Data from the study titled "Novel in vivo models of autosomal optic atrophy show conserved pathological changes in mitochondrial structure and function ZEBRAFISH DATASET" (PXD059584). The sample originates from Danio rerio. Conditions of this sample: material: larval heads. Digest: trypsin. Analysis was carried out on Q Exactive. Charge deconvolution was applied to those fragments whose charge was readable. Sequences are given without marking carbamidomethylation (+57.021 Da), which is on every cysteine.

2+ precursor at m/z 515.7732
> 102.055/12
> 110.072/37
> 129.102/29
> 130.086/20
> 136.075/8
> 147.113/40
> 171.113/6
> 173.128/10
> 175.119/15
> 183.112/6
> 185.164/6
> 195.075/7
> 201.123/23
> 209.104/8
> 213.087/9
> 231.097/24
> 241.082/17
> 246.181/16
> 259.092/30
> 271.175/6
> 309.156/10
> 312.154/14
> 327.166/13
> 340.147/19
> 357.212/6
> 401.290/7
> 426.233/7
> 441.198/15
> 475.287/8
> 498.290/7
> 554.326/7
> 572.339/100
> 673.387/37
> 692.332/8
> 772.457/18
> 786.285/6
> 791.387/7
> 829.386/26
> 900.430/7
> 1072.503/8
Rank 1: EEVTPTQVK [almost certain, 99%]
Elemental formula: C44H75N11O17; Calculated mass: 1029.5342 Da; Precursor error: -2.3 ppm; Explained intensity: 71%; Bond coverage: 6 of 8; Measured neutral mass: 1029.532 Da; Stretches of unproven order: T6-Q7
Identified fragments:
> 102.055/12 = a1
> 110.072/37 = unknown
> 129.102/29 = y1-H2O
> 130.086/20 = y1-NH3
> 136.075/8 = unknown
> 147.113/40 = y1
> 171.113/6 = unknown
> 173.128/10 = VT-CO internal
> 175.119/15 = unknown
> 183.112/6 = VT-H2O internal
> 185.164/6 = unknown
> 195.075/7 = unknown
> 201.123/23 = VT internal
> 209.104/8 = unknown
> 213.087/9 = unknown
> 231.097/24 = a2
> 241.082/17 = b2-H2O
> 246.181/16 = y2
> 259.092/30 = b2
> 271.175/6 = unknown
> 309.156/10 = PTQ-H2O internal
> 312.154/14 = unknown
> 327.166/13 = PTQ internal
> 340.147/19 = b3-H2O
> 357.212/6 = y3-NH3
> 401.290/7 = unknown
> 426.233/7 = PTQV internal
> 441.198/15 = b4-H2O
> 475.287/8 = y4
> 498.290/7 = unknown
> 554.326/7 = y5-H2O
> 572.339/100 = y5
> 673.387/37 = y6
> 692.332/8 = unknown
> 772.457/18 = y7
> 786.285/6 = unknown
> 791.387/7 = unknown
> 829.386/26 = unknown
> 900.430/7 = unknown
> 1072.503/8 = unknown